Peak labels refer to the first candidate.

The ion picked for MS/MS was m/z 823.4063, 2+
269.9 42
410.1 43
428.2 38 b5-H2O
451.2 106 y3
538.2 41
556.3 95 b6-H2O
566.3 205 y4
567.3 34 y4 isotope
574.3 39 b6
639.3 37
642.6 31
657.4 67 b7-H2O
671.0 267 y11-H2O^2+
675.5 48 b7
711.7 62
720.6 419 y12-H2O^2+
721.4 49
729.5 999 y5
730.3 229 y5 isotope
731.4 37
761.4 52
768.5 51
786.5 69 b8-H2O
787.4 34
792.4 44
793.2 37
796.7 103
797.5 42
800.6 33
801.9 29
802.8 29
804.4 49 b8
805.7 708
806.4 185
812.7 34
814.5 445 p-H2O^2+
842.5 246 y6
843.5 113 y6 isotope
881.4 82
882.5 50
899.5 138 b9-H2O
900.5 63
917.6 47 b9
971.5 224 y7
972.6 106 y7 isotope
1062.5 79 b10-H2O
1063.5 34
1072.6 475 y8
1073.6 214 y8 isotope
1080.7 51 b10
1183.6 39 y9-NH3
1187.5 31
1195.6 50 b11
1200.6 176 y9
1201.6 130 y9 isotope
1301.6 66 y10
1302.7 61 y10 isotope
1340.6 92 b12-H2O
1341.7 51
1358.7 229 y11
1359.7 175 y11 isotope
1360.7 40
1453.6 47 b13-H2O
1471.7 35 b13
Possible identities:
1. STVGTQTEIYDYLR | secure, 99%
Modified residues: none | Calculated monoisotopic mass: 1644.7995 Da | Share of listed intensity explained: 74% | Cleavages seen: 10 of 13 | Order taken from the database: S1-V3, Y12-L13

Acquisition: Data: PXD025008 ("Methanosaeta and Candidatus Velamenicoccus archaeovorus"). Sample details: run type: fraction series; organism: Methanosaeta and Candidatus Velamenicoccus archaeovorus (enrichment culture); material: cells; medium: methanogenic medium with limonene as carbon source; extract: 10 000 S pellet (10kS cells); fraction: gel slice 01. The digest was prepared with trypsin. Spectra were acquired by CID fragmentation; the instrument was LTQ Orbitrap Velos. Low-resolution MS/MS; allow 0.5 m/z on fragment masses.